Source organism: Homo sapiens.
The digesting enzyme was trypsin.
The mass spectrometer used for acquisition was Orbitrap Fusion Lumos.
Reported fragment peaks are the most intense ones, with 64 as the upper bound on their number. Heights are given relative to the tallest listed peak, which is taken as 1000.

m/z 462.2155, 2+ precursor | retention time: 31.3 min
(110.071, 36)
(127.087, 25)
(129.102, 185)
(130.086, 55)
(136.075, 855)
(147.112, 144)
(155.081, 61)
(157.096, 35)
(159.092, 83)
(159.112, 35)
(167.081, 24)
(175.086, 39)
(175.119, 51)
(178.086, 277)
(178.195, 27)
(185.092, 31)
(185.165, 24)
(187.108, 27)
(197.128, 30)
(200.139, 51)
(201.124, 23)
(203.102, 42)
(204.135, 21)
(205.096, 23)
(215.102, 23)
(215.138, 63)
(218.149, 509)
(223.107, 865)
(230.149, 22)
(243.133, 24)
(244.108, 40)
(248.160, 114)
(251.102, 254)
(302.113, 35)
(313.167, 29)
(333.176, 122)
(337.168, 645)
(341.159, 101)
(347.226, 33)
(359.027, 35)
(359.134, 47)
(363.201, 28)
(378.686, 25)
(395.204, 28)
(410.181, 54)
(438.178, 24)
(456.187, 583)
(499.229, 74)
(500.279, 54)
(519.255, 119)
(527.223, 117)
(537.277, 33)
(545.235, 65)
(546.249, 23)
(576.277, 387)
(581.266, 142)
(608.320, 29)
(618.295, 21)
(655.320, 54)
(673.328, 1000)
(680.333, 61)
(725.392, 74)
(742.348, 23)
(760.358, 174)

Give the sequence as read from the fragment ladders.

Neutral precursor mass: 922.416 Da, from m/z 462.2155 at charge 2+.

We read the y series from the C-terminus, starting from water plus a proton (19.018):
y1 147.112: +128.094 = K
y2 218.149: +71.037 = A
y3 333.176: +115.027 = D
y4 519.255: +186.079 = W
y5 576.277: +57.022 = G
y6 673.328: +97.051 = P
y7 760.358: +87.030 = S
Between the last y ion and the whole peptide (MH+): 163.07 = Y

matched_peptide = YSPGWDAK; calculated_mass = 922.418 Da.

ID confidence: 0.99
Peaks accounted for: 147.11 -> y1+, 218.15 -> y2+, 333.18 -> y3+, 519.26 -> y4+, 576.28 -> y5+, 673.33 -> y6+, 337.17 -> y6++, 760.36 -> y7+, 251.10 -> b2+, 129.10 -> y1-H2O+, 130.09 -> y1-NH3+, 200.14 -> y2-H2O+, 201.12 -> y2-NH3+, 655.32 -> y6-H2O+, 742.35 -> y7-H2O+, 223.11 -> a2+, 127.09 -> int(PG-CO), 155.08 -> int(PG), 157.10 -> int(SP-CO), 167.08 -> int(SP-H2O), 185.09 -> int(SP), 244.11 -> int(GW), 302.11 -> int(WD), 341.16 -> int(PGW), 359.13 -> int(GWD), 456.19 -> int(PGWD), 527.22 -> int(PGWDA), 136.08 -> imm(Y), 159.09 -> imm(W)